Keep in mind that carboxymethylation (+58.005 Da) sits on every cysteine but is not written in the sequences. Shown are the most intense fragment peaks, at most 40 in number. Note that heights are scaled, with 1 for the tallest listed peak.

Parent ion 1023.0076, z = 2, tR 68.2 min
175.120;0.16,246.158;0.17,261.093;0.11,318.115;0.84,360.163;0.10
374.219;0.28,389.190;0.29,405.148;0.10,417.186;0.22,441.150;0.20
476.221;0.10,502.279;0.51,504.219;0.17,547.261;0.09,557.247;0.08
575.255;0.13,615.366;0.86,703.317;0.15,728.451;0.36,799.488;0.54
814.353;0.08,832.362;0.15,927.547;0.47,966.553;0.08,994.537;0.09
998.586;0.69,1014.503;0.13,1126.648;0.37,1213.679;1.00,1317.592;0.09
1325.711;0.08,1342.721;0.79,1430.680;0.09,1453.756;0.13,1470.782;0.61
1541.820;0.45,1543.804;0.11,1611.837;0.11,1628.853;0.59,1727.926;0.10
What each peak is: 175.12: y1, 246.16: y2, 374.22: y3, 502.28: y4, 615.37: y5, 728.45: y6, 799.49: y7, 927.55: y8, 998.59: y9, 1126.65: y10, 1213.68: y11, 1342.72: y12, 1470.78: y13, 1541.82: y14, 1628.85: y15, 1727.93: y16, 318.12: b3, 417.19: b4, 504.22: b5, 575.26: b6, 703.32: b7, 832.36: b8, 1317.59: b13, 1430.68: b14, 1453.76: y13-NH3, 1611.84: y15-NH3, 557.25: b6-H2O, 814.35: b8-H2O, 389.19: a4, 476.22: a5, 547.26: a6, 1014.50: p-NH3²⁺, 261.09: int(PM[+31.9898]), 360.16: int(PM[+31.9898]V)
Candidates, best first:
* GPM[+31.9898]VSAQESQAQAILQQAR	0.85
Mods: dioxidation on M3
Elemental formula: C83H141N27O31S
Backbone bonds with an ion: 16 of 18
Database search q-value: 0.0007
Measured neutral mass: 2044.001 Da

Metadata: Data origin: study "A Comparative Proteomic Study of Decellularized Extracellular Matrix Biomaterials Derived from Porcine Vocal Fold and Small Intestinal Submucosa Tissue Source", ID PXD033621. The sample under study is from Sus scrofa. The sample: material: small intestinal submucosa; treatment: decellularized (commercial). The digesting enzyme was trypsin. The peptides were measured on Orbitrap Fusion.